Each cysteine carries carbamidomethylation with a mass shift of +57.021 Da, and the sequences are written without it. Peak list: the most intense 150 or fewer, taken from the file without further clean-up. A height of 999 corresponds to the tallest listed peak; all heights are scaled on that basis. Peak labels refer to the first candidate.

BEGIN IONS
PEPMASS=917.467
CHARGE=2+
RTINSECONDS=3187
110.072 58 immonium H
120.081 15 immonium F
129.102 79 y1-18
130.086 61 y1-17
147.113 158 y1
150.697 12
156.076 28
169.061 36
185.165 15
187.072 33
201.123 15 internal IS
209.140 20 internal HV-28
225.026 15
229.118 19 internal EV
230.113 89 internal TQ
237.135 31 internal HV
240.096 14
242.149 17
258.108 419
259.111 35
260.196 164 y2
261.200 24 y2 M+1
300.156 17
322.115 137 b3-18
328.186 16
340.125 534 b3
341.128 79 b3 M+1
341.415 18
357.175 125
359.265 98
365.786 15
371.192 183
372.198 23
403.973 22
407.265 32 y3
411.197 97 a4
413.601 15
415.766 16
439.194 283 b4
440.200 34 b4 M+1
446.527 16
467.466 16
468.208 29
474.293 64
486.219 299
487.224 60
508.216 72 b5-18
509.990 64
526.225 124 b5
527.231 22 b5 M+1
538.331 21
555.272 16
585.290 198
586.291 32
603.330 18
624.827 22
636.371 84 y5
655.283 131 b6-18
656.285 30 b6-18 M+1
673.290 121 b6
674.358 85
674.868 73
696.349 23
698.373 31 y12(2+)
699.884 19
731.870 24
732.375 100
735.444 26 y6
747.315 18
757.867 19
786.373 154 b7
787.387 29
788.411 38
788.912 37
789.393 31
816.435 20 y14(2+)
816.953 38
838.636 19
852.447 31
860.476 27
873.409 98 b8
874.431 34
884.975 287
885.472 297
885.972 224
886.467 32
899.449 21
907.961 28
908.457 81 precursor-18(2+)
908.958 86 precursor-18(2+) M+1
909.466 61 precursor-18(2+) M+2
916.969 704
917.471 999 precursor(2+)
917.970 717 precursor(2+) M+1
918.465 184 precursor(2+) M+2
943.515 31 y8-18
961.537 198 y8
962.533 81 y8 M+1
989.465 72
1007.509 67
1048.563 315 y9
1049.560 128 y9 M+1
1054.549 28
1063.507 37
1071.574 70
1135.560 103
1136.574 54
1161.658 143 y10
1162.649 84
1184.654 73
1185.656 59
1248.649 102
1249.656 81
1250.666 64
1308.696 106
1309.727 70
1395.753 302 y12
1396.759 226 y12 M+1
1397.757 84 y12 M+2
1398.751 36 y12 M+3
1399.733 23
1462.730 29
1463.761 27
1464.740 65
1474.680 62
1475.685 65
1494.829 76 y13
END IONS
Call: SDHVSFISPEVTQFIK (confident, 99%)
Modified residues: none
Formula: C84H128N20O26
Taxon: Homo sapiens

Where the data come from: Sample source (organism): Homo sapiens. These are HCD spectra.